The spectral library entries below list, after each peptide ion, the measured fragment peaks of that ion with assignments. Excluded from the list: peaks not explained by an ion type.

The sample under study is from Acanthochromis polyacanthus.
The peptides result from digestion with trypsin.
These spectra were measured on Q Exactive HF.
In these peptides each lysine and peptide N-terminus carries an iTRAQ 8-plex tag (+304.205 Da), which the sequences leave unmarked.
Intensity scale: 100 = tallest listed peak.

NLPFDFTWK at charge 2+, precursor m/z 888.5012
159.092 11 immonium W
217.133 2 internal-PF-28
245.129 2 internal-PF
305.210 15 intact tag
360.156 8 internal-PFD
391.258 6 a(1)
419.253 100 b(1)
451.315 35 y(1)
504.342 34 a(2)
532.337 49 b(2)
637.393 11 y(2)
738.444 7 y(3)
776.463 4 b(4)
885.514 11 y(4)
891.485 18 b(5)
1000.537 2 y(5)
1038.554 5 b(6)
1121.591 5 b(7)-18
1139.600 4 b(7)
1244.660 22 y(7)
1357.735 3 y(8)
Est. probability: 0.99

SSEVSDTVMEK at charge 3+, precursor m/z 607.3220
102.055 11 immonium E
104.053 43 immonium M
286.103 55 internal-SDT-18
304.113 11 internal-SDT
392.245 10 b(1)
451.317 100 y(1)
562.349 9 y(2)-18
580.360 81 y(2)
707.384 60 b(4)
711.399 73 y(3)
794.411 14 b(5)
909.451 64 b(6)
992.480 69 b(7)-18
1010.496 13 b(7)
1109.545 8 b(8)
Est. probability: 0.99

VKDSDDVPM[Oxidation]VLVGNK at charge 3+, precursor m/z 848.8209
305.210 58 intact tag
344.164 41 internal-VPM[Oxidation]
404.281 32 b(1)
451.316 75 y(1)
457.247 20 internal-PM[Oxidation]VL
476.306 27 b(3)^2
565.362 15 y(2)
577.335 19 b(5)^2
589.351 12 y(8)^2
622.381 100 y(3)
634.848 97 b(6)^2
684.383 41 b(7)^2
721.450 60 y(4)
732.905 11 b(8)^2
834.538 36 y(5)
855.960 13 b(10)^2
933.605 14 y(6)
1113.690 22 y(8)-64
1177.682 15 y(8)
1268.691 35 b(6)
1367.762 30 b(7)
Est. probability: 0.99

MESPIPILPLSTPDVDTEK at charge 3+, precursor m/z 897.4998
280.165 27 internal-SPI-18
298.177 13 internal-SPI
312.156 8 internal-PDV
324.228 18 internal-IPI
427.182 9 internal-PDVD
436.254 12 b(1)
451.316 44 y(1)
565.294 19 b(2)
580.361 12 y(2)
634.315 12 b(3)-18
652.326 27 b(3)
681.409 23 y(3)
796.437 17 y(4)
834.469 15 a(5)
862.464 100 b(5)
895.501 11 y(5)
1010.535 7 y(6)
1072.601 41 b(7)
1107.583 55 y(7)
1185.684 38 b(8)
1208.626 6 y(8)
1295.669 8 y(9)
1505.819 7 y(11)
Est. probability: 0.99

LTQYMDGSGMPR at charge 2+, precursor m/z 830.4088
104.053 4 immonium M
112.087 8 immonium R-17
136.076 4 immonium Y
158.092 4 y(1)-17
175.119 23 y(1)
255.145 44 y(2)-17
272.172 23 y(2)
386.191 3 y(3)-17
390.298 13 a(1)
418.294 70 b(1)
460.236 4 y(4)
501.334 4 b(2)-18
519.342 12 b(2)
604.288 100 y(6)
647.402 14 b(3)
719.314 11 y(7)
810.460 3 b(4)
850.356 11 y(8)
1013.421 20 y(9)
1056.523 13 b(6)
1124.443 5 y(10)-17
1141.474 12 y(10)
1242.519 51 y(11)
1257.613 3 b(9)
1388.646 4 b(10)
Est. probability: 0.99

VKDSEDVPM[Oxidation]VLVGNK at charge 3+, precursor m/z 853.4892
305.210 49 intact tag
344.164 47 internal-VPM[Oxidation]
404.279 48 b(1)
451.316 54 y(1)
457.247 21 internal-PM[Oxidation]VL
476.306 6 b(3)^2
556.314 10 internal-PM[Oxidation]VLV
565.359 13 y(2)
622.381 100 y(3)
641.856 53 b(6)^2
691.390 25 b(7)^2
721.451 65 y(4)
813.435 13 b(9)^2
834.536 31 y(5)
1177.700 19 y(8)
1282.704 43 b(6)
1381.777 31 b(7)
Est. probability: 0.99